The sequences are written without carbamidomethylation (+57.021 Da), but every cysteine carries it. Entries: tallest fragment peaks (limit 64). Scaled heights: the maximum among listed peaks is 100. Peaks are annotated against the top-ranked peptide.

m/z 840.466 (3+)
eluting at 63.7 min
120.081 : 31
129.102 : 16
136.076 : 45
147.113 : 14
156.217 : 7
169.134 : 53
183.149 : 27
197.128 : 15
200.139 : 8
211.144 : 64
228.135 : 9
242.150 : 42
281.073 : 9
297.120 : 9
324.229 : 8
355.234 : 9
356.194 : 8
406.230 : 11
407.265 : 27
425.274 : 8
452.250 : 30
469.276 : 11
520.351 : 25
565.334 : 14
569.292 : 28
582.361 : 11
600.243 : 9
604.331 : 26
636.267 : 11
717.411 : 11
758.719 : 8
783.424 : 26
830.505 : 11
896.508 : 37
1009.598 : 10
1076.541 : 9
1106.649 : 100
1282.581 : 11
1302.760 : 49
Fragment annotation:
- y_1, 147.113
- y_4, 406.230
- y_5, 569.292
- y_7, 783.424
- y_8, 896.508
- y_9, 1009.598
- y_10, 1106.649
- y_12, 1302.760
- b_3, 242.150
- b_4, 355.234
- b_5, 469.276
- b_6, 582.361
- y_1-H2O, 129.102
- b_5-NH3, 452.250
- b_6-NH3, 565.334
- int PV-CO, 169.134
- int LP-CO, 183.149
- int PV, 197.128
- int LN-CO, 200.139
- int LP, 211.144
- int LN, 228.135
- int PLL, 324.229
- int LPVP, 407.265
- int PLLT, 425.274
- int PVPLL, 520.351
- Imm-Y, 136.076
Likeliest peptide: GAILNISSGSGM[+15.9949]LPVPLLTIYSATK
Chance of being right: 99%
Close rivals: -
Modified residues: oxidation on M12 | Theoretical neutral mass: 2518.3717 Da | Cleavages seen: 12 of 24 | Protein: Very-long-chain 3-oxoacyl-CoA reductase (HSD17B12, Q53GQ0) | Organism: Homo sapiens | Observed mass: 2518.376 Da | Order not fixed by the main ion series: G1-I3, S7-L13, P14-V15, T19-I20, S22-T24

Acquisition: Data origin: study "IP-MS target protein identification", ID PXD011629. Recorded for this sample: material: SDS-PAGE gel band of immunoprecipitate; treatment: immunoprecipitation with monoclonal antibody; extract: antibody pull-down, in-gel digest. Proteins were cut into peptides with trypsin. The spectra were recorded with HCD fragmentation.